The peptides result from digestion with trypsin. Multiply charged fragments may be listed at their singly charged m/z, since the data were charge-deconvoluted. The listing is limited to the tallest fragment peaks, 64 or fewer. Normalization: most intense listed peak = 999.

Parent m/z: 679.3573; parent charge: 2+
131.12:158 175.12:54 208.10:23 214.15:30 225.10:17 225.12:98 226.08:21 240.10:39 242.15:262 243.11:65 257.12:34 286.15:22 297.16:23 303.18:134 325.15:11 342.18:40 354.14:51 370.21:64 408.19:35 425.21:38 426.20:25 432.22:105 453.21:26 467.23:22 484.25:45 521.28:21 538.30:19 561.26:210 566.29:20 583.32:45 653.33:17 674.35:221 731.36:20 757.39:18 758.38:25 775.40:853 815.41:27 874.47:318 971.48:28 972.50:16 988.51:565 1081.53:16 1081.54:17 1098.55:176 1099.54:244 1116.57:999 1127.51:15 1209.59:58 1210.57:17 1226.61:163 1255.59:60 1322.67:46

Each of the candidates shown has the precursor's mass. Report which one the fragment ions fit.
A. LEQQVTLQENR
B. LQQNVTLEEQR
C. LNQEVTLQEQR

Option B: LQQNVTLEEQR. Counting the matched b and y ions gives 1 for A, 13 for B and 3 for C.

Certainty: 99%
Peak labels: y(1) (175.12); a(2) (214.15); b(2)-NH3 (225.12); b(2) (242.15); int QN (243.11); int QQ (257.12); y(2)-NH3 (286.15); y(2) (303.18); int QNV (342.18); b(3) (370.21); y(3) (432.22); b(4)-NH3 (467.23); b(4) (484.25); y(4) (561.26); b(5)-NH3 (566.29); b(5) (583.32); y(5) (674.35); y(6)-H2O (757.39); y(6)-NH3 (758.38); y(6) (775.40); y(7) (874.47); y(8)-NH3 (971.48); y(8) (988.51); y(9)-H2O (1098.55); y(9)-NH3 (1099.54); y(9) (1116.57); y(10)-H2O (1226.61)